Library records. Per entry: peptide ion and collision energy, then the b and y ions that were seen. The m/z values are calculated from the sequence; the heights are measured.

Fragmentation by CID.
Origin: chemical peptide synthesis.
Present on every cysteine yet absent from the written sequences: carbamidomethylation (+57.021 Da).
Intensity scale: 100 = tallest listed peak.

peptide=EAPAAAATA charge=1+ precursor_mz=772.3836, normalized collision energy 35
369.177/4% = b4
404.214/4% = y5
440.214/13% = b5
475.251/1% = y6
511.251/28% = b6
572.304/59% = y7
582.288/71% = b7
643.341/2% = y8
683.336/100% = b8

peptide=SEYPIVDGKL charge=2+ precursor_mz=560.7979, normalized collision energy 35
217.082/31% = b2
260.197/2% = y2
317.218/8% = y3
322.703/1% = y6++
371.229/3% = y7++
380.145/36% = b3
432.245/17% = y4
452.761/55% = y8++
477.198/5% = b4
495.251/6% = b9++
517.282/1% = y9++
531.314/12% = y5
590.282/7% = b5
644.398/3% = y6
689.350/17% = b6
741.451/100% = y7
804.377/6% = b7
861.399/3% = b8
904.514/53% = y8
989.494/5% = b9
1033.556/1% = y9

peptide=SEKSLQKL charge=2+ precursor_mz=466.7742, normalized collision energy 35
132.102/1% = y1
217.082/36% = b2
251.173/1% = y4++
260.197/44% = y2
273.150/1% = b5++
337.179/2% = b6++
345.177/9% = b3
358.737/62% = y6++
388.255/10% = y3
401.227/13% = b7++
423.258/9% = y7++
432.209/12% = b4
501.340/13% = y4
545.293/21% = b5
588.372/74% = y5
673.352/100% = b6
716.466/69% = y6
801.446/30% = b7
845.509/1% = y7

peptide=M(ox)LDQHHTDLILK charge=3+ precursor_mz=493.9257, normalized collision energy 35
147.113/2% = y1
187.144/1% = y3++
260.197/3% = y2
261.127/9% = b2
301.200/1% = y5++
321.139/1% = b5++
351.723/1% = y6++
373.281/1% = y3
376.154/10% = b3
389.669/4% = b6++
420.253/17% = y7++
440.193/3% = b7++
486.365/6% = y4
497.706/1% = b8++
504.212/1% = b4
552.812/12% = y9++
554.248/18% = b9++
601.392/23% = y5
610.325/100% = y10++
610.790/100% = b10++
641.271/4% = b5
666.867/33% = y11++
667.332/33% = b11++
702.440/10% = y6
778.330/1% = b6
839.499/4% = y7
879.378/1% = b7
976.557/1% = y8
994.405/1% = b8
1107.489/1% = b9
1220.573/1% = b10